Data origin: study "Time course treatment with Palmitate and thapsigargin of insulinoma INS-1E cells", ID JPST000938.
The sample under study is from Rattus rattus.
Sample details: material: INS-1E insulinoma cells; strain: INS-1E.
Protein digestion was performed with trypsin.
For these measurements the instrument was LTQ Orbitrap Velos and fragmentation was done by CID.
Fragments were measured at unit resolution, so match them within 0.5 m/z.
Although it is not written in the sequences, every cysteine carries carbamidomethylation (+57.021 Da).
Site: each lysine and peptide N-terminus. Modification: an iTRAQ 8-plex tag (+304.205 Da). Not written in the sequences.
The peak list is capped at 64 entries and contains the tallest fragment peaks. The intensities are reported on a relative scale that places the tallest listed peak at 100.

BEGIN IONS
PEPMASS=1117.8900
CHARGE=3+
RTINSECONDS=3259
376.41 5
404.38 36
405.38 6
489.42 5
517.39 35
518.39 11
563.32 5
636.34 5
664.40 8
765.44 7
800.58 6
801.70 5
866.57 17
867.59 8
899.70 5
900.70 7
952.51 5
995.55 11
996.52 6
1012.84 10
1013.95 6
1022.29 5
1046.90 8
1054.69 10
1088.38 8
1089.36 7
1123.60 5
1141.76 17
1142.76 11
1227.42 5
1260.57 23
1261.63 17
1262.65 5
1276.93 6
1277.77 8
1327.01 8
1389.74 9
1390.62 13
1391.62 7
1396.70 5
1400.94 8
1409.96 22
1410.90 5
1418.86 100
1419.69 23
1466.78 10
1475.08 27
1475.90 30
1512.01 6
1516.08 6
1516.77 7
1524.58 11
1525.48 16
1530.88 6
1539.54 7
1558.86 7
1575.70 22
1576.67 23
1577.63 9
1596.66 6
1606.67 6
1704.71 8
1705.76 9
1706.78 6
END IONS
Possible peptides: {"VIPSVVIEPASNHEGEEHQETTTGTETR": "99%"}
Monoisotopic mass: 3350.6533 Da
Intensity explained: 48%
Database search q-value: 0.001
Source protein: Amphiphysin (Amph, O08838)
Residues: 529-556
Matched peaks: 404.38 = b1, 517.39 = b2, 1475.08 = y27²⁺, 1576.67 = y14+i, 1260.57 = y11, 1575.70 = y14, 1261.63 = y11+i, 1141.76 = b8, 866.57 = y8, 1142.76 = b8+i, 995.55 = y9, 518.39 = b2+i, 1012.84 = b7, 1705.76 = y15+i, 1389.74 = y12, 1046.90 = b17²⁺, 664.40 = y6, 1704.71 = y15, 867.59 = y8+i, 765.44 = y7, 1276.93 = y23²⁺, 1013.95 = b7+i, 996.52 = y9+i, 800.58 = b5, 1227.42 = y22²⁺, 563.32 = y5, 376.41 = a1, 1123.60 = y10, 899.70 = b6, 1022.29 = y18²⁺